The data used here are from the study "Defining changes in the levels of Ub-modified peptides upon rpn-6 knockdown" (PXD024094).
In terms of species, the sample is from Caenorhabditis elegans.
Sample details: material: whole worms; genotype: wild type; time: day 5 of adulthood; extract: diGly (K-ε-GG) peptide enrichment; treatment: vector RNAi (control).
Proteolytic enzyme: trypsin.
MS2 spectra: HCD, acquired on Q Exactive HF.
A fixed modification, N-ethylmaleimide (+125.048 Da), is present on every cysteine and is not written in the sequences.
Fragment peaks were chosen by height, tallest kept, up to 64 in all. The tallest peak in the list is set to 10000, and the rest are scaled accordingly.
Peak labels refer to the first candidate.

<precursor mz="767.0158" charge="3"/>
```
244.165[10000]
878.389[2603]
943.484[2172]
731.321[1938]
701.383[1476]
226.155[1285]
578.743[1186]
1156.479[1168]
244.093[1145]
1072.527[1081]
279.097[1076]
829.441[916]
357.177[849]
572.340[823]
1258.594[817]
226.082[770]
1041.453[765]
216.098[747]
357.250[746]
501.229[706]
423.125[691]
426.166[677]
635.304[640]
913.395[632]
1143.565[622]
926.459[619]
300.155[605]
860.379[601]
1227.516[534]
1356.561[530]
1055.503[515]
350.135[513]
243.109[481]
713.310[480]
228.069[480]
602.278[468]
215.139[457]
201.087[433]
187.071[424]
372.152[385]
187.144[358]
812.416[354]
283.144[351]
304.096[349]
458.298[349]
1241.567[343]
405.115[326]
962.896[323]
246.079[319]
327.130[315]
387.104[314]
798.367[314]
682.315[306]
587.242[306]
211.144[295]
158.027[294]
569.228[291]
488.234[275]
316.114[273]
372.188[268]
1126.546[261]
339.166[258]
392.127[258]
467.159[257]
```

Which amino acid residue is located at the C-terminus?
That is lysine (K).

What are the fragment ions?
y2 at 244.165, y3 at 357.250, y4 at 458.298, y5 at 572.340, y6 at 701.383, y7 at 829.441, y8 at 943.484, y9 at 1072.527, y10 at 1143.565, y11 at 1258.594, b2 at 244.093, b3 at 372.188, b4 at 501.229, b5 at 602.278, b6 at 731.321, b7 at 878.389, b8 at 1041.453, b9 at 1156.479, b9++ at 578.743, b10 at 1227.516, b11 at 1356.561, y2-H2O at 226.155, y7-NH3 at 812.416, y8-NH3 at 926.459, y9-NH3 at 1055.503, y10-NH3 at 1126.546, y11-NH3 at 1241.567, b2-H2O at 226.082, b6-H2O at 713.310, b7-H2O at 860.379, b16-H2O++ at 962.896, a2 at 216.098, internal DA at 187.071, internal TI-CO at 187.144, internal AE at 201.087, internal IP at 211.144, internal TI at 215.139, internal NQ at 243.109, internal YD at 279.097, internal DAE at 316.114, internal YDA at 350.135, internal ENQ at 372.152, internal FYD at 426.166, internal EKET at 488.234

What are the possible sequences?
NEKETEFYDAENQENTIPK
Assignment confidence: very strong, 99%

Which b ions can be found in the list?
b2, b3, b4, b5, b6, b7, b8, b9, b10 and b11.

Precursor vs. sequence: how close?
Theoretical m/z = 767.0169, thus error = -1.4 ppm.

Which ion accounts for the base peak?
The ion at m/z 244.165 is y2, corresponding to the last 2 residues (PK), charge 1+.